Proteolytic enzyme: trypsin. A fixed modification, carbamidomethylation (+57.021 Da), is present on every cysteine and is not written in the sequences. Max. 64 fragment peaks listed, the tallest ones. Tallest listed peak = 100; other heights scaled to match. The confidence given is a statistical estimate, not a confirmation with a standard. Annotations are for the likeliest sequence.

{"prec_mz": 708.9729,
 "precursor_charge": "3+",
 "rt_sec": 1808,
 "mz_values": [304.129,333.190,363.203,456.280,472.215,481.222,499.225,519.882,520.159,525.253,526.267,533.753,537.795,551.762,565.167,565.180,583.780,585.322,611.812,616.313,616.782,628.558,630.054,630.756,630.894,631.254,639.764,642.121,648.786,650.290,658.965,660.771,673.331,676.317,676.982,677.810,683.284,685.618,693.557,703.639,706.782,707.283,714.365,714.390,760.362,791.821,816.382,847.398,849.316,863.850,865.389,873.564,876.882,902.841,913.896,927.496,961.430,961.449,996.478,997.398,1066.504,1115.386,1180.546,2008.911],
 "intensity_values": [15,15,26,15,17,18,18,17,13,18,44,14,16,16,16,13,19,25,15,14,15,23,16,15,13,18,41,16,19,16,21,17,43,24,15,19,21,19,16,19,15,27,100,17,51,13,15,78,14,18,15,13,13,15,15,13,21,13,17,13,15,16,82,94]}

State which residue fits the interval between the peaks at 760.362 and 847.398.
Here the gap is 87.036, a match for serine (S) with its residue mass of 87.032.

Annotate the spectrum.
[(363.203, "y3"), (526.267, "y4"), (673.331, "y5"), (760.362, "y6"), (847.398, "y7"), (961.430, "y8"), (481.222, "y8^2+"), (456.280, "b4"), (585.322, "b5"), (714.365, "b6"), (639.764, "b11^2+"), (683.284, "b12^2+"), (472.215, "y8-18^2+"), (1066.504, "b10-98"), (533.753, "b10-98^2+"), (1180.546, "b11-98"), (630.756, "b11-18^2+"), (631.254, "b11-17^2+"), (677.810, "b13-98^2+"), (791.821, "b14-17^2+"), (676.317, "precursor-98^3+"), (565.167, "int. PDS(+79.97)AN")]

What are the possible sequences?
#1 KLDVEEPDS(+79.97)ANSSFYSTR [99%]

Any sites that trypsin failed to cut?
Yes; the enzyme missed 1, after K1.

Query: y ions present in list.
y3, y4, y5, y6, y7 and y8.